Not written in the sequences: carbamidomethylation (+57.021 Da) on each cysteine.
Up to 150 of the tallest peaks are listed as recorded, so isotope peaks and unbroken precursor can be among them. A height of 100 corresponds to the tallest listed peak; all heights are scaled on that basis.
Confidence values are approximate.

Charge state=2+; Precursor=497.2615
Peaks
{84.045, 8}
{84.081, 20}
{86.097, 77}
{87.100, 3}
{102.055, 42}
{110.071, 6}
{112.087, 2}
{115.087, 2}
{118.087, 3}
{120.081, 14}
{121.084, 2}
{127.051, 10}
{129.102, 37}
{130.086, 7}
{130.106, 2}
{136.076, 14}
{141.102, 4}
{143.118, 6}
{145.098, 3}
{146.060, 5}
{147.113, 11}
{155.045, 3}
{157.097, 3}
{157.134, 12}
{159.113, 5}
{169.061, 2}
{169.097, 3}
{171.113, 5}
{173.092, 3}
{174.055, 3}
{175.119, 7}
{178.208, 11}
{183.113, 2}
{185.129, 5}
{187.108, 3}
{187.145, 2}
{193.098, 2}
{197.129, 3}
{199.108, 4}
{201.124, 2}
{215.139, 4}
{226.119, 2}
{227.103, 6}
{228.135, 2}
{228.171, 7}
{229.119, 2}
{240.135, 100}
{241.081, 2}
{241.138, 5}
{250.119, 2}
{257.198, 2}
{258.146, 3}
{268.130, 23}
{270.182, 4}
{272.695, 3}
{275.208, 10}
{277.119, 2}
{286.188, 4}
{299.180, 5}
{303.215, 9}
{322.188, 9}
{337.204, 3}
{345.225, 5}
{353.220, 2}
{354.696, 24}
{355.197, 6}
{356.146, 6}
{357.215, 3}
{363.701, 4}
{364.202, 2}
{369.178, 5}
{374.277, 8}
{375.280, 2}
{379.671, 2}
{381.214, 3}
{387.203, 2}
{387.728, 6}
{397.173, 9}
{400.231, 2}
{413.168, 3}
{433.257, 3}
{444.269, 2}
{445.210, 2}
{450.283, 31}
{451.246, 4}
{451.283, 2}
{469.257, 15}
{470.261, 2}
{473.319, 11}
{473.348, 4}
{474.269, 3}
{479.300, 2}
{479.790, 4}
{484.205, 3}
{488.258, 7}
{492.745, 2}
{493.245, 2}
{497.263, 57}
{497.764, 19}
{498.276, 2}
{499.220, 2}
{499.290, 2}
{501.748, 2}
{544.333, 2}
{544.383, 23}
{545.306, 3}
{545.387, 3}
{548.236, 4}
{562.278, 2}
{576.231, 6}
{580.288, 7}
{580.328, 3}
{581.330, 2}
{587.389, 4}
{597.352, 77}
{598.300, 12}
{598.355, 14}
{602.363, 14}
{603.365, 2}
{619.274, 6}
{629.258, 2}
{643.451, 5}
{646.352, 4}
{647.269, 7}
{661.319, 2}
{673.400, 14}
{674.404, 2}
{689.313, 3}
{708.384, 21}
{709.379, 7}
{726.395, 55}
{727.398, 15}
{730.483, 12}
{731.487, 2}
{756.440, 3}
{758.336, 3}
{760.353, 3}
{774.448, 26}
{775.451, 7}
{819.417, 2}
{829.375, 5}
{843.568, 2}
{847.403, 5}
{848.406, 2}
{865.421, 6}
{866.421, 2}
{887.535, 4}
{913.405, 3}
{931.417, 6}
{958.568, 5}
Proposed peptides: {"[Glu->pyro-Glu]-EGDLFFRK": "very high"}
Elemental formula: C47H68N12O12
Precursor mass error: +0.5 ppm
Matched intensity: 38%
Observed mass: 992.508 Da
Stretches of unproven order: E1-G2, D3-L4
Peak identities:
* 147.113 = y1
* 303.215 = y2
* 450.283 = y3
* 597.352 = y4
* 299.180 = y4(2+)
* 169.061 = b2
* 397.173 = b4
* 129.102 = y1-18
* 130.086 = y1-17
* 286.188 = y2-17
* 433.257 = y3-17
* 580.328 = y4-17
* 84.045 = a1
* 369.178 = a4
* 488.258 = parent-18(2+)
* 497.263 = parent(2+)
* 451.246 = int FFR
* 84.081 = Imm-K-17
* 86.097 = Imm-L/I
* 102.055 = Imm-E
* 112.087 = Imm-R-17
* 120.081 = Imm-F
* 87.100 = Imm-L/I M+1
* 121.084 = Imm-F M+1
* 130.106 = y1-18 M+1
* 451.283 = y3 M+1
* 497.764 = parent(2+) M+1
* 581.330 = y4-17 M+1
* 598.355 = y4 M+1

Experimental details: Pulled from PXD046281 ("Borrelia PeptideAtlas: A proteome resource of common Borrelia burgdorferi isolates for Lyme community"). Taxonomy: Borreliella burgdorferi. The sample: run type: fraction series; strain: B31-5A4; extract: total proteome, high pH reversed-phase fractionation; fraction: fraction 5.